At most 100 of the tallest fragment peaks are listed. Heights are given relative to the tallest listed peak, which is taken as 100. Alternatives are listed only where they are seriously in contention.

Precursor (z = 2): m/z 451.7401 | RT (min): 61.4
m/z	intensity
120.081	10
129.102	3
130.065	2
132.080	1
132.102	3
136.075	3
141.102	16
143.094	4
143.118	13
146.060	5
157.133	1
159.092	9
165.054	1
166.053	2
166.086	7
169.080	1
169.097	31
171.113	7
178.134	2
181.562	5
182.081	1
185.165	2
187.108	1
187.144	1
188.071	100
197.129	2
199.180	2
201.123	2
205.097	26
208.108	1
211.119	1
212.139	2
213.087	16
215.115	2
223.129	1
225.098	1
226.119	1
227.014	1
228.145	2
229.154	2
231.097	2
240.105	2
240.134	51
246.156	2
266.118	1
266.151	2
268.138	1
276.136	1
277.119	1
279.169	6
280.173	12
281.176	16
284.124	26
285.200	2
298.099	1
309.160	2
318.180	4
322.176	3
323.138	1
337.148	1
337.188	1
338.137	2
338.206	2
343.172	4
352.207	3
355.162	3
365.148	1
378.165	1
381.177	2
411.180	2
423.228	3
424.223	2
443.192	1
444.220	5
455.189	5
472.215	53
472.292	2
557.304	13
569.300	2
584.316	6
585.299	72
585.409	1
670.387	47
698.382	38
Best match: ARDEIIW [secure]
Mods: none; Molecular formula: C41H63N11O12; Calculated monoisotopic mass: 901.4658 Da; Error: -0.1 ppm; Intensity explained: 40%; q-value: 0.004; Species: Homo sapiens; Neutral mass: 901.466 Da; Order not shown by the fragments: A1-R2
Explained peaks: b5 = 585.299, b4 = 472.215, a6 = 670.387, b6 = 698.382, y1 = 205.097, a5 = 557.304, imm W = 159.092, a4 = 444.220, b4-NH3 = 455.189, y2 = 318.180, b3 = 343.172, b2 = 228.145, b2-NH3 = 211.119

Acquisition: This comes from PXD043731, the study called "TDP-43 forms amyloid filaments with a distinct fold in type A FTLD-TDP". The material is from Homo sapiens. Enzyme: chymotrypsin. Instrument and fragmentation method: Orbitrap Eclipse, HCD.